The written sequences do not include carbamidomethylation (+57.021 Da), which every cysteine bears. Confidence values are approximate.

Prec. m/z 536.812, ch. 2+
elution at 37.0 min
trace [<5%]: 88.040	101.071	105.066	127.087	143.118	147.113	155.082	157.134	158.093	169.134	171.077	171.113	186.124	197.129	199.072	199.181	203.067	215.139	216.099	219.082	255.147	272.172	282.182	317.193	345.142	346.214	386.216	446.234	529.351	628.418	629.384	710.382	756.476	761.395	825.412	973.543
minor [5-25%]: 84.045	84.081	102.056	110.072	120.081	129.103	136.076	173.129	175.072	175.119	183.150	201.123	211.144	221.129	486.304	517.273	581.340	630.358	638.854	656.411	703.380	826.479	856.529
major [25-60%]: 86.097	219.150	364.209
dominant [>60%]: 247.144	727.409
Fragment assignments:
mz,ion
175.12,y1
317.19,y3
446.23,y4
517.27,y5
630.36,y6
727.41,y7
364.21,y7^2+
826.48,y8
973.54,y9
247.14,b2
346.21,b3
158.09,y1-17
710.38,y7-17
219.15,a2
169.13,internal VP-28
183.15,internal PL-28
197.13,internal VP
211.14,internal PL
282.18,internal PLA
84.05,immonium E-18
86.10,immonium L/I
102.06,immonium E
120.08,immonium F
Best hit: VFVPLAEAAR (99%)
Modifications: none; Molecular formula: C50H81N13O13; Monoisotopic mass: 1071.6077 Da; Matched intensity: 70%; Backbone bonds with an ion: 8 of 9; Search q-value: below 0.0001

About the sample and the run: This one is from Burkholderia sp. H5.7(2011). Recorded for this sample: strain: SRS-46; genome: SAMN08567954; material: cells; treatment: uranyl nitrate; dose: 1000 µM uranium; time: 1 day; medium: 4 M medium with 0.04% yeast extract. The digestion used trypsin. Data acquired on Q Exactive.